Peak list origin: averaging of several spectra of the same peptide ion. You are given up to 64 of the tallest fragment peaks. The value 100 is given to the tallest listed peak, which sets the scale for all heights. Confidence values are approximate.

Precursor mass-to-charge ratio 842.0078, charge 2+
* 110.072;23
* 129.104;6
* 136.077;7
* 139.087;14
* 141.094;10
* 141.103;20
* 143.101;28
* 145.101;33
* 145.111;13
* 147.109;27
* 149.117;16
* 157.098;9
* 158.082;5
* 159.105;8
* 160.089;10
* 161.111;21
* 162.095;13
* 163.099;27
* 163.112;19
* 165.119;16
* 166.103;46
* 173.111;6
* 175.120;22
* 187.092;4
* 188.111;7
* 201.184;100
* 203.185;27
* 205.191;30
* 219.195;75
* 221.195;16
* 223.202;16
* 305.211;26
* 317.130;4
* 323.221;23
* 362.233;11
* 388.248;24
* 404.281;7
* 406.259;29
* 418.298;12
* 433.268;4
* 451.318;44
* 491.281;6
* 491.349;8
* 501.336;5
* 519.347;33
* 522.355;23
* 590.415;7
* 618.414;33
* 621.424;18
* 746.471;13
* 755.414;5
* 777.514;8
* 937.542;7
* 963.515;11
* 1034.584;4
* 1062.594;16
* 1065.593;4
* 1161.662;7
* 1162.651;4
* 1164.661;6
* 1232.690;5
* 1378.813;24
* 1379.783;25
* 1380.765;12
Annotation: y1 = 451.318; y2 = 522.355; y3 = 621.424; y5 = 777.514; y6 = 937.542; y7 = 1065.593; y8 = 1164.661; b1 = 406.259; b2 = 519.347; b3 = 618.414; b4 = 746.471; b6 = 963.515; b7 = 1062.594; b8 = 1161.662; b9 = 1232.690; b2-H2O = 501.336; a2 = 491.349; a3 = 590.415; a7 = 1034.584; internal-C[Carbamidomethyl]GV = 317.130; whole tag = 305.211; b8 isotope = 1162.651
Sequences that fit:
#1 [iTRAQ8plex]-TLVQC[Carbamidomethyl]GVVAK[iTRAQ8plex], probability 99%
Modifications: an iTRAQ 8-plex tag on the N-terminus, carbamidomethylation on C5 and an iTRAQ 8-plex tag on K10; Calculated monoisotopic mass: 1682.0010 Da; Matched intensity: 28%; Cleavages seen: 9 of 9; Source protein: Lactaldehyde reductase (fucO, P0A9S1); Residues: 40-49; Order not fixed by the main ion series: none

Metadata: Sample source (organism): Escherichia coli. The experiment used HCD for fragmentation.